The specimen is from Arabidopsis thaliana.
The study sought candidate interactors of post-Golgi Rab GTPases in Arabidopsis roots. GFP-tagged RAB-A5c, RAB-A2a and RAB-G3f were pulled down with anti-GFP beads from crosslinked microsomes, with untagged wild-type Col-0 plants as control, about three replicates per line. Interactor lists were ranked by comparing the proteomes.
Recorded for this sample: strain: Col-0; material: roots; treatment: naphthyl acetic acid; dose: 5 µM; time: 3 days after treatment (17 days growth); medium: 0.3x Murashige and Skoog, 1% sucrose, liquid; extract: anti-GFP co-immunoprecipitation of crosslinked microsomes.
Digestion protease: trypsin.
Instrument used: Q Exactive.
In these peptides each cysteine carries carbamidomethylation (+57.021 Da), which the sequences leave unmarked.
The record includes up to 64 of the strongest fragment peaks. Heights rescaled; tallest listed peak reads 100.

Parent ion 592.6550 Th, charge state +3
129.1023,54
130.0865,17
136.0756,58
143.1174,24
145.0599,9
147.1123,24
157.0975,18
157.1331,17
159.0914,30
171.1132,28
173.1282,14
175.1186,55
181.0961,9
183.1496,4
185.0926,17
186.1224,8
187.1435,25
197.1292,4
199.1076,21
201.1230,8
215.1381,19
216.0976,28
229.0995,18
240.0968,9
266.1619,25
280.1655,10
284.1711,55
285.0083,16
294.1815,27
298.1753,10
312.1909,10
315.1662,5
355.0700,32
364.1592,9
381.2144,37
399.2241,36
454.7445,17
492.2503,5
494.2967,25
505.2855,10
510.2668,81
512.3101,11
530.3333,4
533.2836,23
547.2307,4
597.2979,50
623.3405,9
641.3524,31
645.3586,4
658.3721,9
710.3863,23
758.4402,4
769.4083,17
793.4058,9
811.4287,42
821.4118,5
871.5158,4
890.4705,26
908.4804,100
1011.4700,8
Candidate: SPLTLEQVPTLSPEHK
How sure: fairly high, 95%
Modifications: none; Calculated mass: 1774.9465 Da; Matched intensity: 70%; Bonds covered: 13 of 15; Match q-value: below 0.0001; Neutral mass: 1774.943 Da
Fragment ions:
- y1-H2O, 129.1023
- y1-NH3, 130.0865
- y1, 147.1123
- a2, 157.0975
- internal PT-CO, 171.1132
- internal LS-CO, 173.1282
- internal PT-H2O, 181.0961
- b2, 185.0926
- internal LT-CO, 187.1435
- internal VP, 197.1292
- internal PT, 199.1076
- internal LS, 201.1230
- internal LT, 215.1381
- y2-H2O, 266.1619
- b3-H2O, 280.1655
- y2, 284.1711
- internal PLT-H2O, 294.1815
- b3, 298.1753
- internal PLT, 312.1909
- internal PEH, 364.1592
- b4-H2O, 381.2144
- b4, 399.2241
- y8++, 454.7445
- y4-H2O, 492.2503
- b5-H2O, 494.2967
- y4, 510.2668
- b5, 512.3101
- y5, 597.2979
- b6-H2O, 623.3405
- b6, 641.3524
- y6, 710.3863
- b7, 769.4083
- y7, 811.4287
- y8-H2O, 890.4705
- y8, 908.4804